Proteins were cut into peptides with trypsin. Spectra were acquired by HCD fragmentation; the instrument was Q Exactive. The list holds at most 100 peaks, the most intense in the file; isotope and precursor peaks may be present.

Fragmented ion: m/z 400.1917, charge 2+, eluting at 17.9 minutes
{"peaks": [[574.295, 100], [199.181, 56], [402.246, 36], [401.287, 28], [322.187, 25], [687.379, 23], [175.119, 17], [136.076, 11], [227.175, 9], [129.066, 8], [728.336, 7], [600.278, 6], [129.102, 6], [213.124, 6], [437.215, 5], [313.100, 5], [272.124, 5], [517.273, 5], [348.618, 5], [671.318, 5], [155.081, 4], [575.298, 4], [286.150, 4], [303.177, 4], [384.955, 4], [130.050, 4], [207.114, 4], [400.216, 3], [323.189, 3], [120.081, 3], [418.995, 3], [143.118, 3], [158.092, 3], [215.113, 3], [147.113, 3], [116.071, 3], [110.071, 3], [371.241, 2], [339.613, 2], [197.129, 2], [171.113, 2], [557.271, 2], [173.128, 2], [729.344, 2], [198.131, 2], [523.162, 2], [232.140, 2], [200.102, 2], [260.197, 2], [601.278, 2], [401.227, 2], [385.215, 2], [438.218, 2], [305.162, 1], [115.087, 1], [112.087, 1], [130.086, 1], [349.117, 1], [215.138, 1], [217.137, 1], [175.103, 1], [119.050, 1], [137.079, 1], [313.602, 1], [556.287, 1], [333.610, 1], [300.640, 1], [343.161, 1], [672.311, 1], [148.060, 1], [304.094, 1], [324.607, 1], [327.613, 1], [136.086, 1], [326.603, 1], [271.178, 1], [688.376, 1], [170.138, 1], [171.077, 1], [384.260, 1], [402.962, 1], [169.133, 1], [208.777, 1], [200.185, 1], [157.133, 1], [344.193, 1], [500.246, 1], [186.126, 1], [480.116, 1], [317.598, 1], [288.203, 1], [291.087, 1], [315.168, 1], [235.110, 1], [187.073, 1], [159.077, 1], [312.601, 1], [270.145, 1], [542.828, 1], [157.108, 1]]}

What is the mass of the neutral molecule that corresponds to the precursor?
798.369 Da [(m/z − 1.00728) × 2].

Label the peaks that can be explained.
175.119,y1
322.187,y2
437.215,y3
600.278,y4
300.640,y4++
671.318,y5
728.336,y6
129.066,b2
200.102,b3
157.108,y1-H2O
158.092,y1-NH3
305.162,y2-NH3
112.087,imm(R-NH3)
120.081,imm(F)
136.076,imm(Y)
137.079,imm(Y) iso1
323.189,y2 iso1
438.218,y3 iso1
601.278,y4 iso1
729.344,y6 iso1

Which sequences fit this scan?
{"AGAYDFR": "high"}

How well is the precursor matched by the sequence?
Theoretical m/z 400.1903; mass error +3.5 ppm.

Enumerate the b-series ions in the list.
b2 and b3.